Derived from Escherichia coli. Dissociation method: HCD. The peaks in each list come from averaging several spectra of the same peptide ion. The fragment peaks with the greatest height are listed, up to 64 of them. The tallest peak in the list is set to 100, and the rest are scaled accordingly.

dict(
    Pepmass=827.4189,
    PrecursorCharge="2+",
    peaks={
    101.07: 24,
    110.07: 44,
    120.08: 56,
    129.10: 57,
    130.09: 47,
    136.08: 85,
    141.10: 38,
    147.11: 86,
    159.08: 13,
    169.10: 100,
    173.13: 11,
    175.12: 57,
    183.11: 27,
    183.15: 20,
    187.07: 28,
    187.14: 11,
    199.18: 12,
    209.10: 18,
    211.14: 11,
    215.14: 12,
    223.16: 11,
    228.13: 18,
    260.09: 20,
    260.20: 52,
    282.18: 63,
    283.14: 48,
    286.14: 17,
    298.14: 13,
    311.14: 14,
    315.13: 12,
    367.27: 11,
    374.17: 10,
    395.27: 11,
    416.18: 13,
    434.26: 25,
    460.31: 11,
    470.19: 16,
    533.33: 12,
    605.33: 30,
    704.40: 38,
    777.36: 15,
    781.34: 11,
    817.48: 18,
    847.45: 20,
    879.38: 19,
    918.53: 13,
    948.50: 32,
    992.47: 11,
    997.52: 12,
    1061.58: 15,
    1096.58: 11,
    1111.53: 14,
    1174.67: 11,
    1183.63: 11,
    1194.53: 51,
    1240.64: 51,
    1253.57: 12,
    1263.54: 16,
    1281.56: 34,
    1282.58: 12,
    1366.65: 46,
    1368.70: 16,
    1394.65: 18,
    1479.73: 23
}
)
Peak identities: immonium Q = 101.07, y1-H2O = 129.10, y1-NH3 = 130.09, y1 = 147.11, a2 = 159.08, b2 = 187.07, y2 = 260.20, b3 = 286.14, y4 = 460.31, b9 = 879.38, b10 = 992.47, y9 = 997.52, y10 = 1096.58, y11 = 1183.63, b12 = 1194.53, y12 = 1240.64, a13 = 1253.57, b13-H2O = 1263.54, b13 = 1281.56, b13 M+1 = 1282.58, a14 = 1366.65, y13 = 1368.70, b14 = 1394.65
Match: ADVQGSVEAISDSLLK with a sodium ion in place of a proton (+21.982 Da); the site is not settled, probability 99%
Protein match: Translation initiation factor IF-2 (infB, P0A705); Position in protein: 695-710; Taxon: Escherichia coli